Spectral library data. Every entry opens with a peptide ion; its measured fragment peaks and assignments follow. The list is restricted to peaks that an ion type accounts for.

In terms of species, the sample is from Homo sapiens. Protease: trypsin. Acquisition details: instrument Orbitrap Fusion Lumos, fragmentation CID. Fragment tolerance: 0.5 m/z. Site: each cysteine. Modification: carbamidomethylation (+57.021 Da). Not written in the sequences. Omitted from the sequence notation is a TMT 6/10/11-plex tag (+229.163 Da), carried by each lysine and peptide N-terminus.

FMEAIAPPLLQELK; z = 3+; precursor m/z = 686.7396
373.87 (2)(y4++) 376.29 (26)(y1)
489.37 (29)(y2) 495.38 (2)(b7++)
583.88 (99)(y8++) 600.48 (10)(b9++)
618.39 (15)(y3) 656.92 (27)(b10++)
708.40 (7)(b4) 746.48 (18)(y4)
747.42 (2)(y4 isotope) 785.50 (44)(b12++)
821.44 (18)(b5) 822.53 (3)(b5 isotope)
859.57 (3)(y5) 892.48 (100)(b6)
893.52 (16)(b6 isotope) 1069.61 (3)(y7)
1166.76 (8)(y8) 1167.73 (3)(y8 isotope)
1199.65 (5)(b9) 1200.76 (1)(b9 isotope)
1237.77 (1)(y9) 1312.78 (4)(b10)
1313.79 (1)(b10 isotope)
Posterior probability: 99%